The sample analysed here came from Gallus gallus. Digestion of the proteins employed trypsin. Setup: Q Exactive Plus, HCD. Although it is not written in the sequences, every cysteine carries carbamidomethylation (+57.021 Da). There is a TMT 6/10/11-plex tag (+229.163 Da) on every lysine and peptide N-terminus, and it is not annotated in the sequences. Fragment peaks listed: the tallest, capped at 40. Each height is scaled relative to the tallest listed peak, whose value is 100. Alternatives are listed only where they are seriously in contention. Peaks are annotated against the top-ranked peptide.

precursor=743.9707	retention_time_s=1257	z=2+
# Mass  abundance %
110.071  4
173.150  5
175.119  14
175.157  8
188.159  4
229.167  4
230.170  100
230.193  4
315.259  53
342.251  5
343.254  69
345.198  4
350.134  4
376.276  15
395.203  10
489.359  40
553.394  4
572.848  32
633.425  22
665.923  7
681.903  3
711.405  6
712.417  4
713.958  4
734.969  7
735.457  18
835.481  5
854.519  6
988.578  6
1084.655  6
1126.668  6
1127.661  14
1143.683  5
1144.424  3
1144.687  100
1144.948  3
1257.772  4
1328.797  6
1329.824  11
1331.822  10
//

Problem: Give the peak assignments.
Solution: 1144.687 y8, 230.170 tag ion, 343.254 b1, 315.259 a1, 572.848 y8²⁺, 633.425 y3, 735.457 prec-NH3²⁺, 1127.661 y8-NH3, 175.119 y1, 734.969 prec-H2O²⁺, 854.519 b6, 1126.668 y8-H2O, 835.481 y5, 553.394 b3

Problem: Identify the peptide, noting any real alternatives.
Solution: IPLVSDTKR
Estimated confidence: 95%
Not ruled out: none

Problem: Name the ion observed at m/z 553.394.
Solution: The ion observed at m/z 553.394 is b3. It represents the first 3 residues (IPL), charge 1+.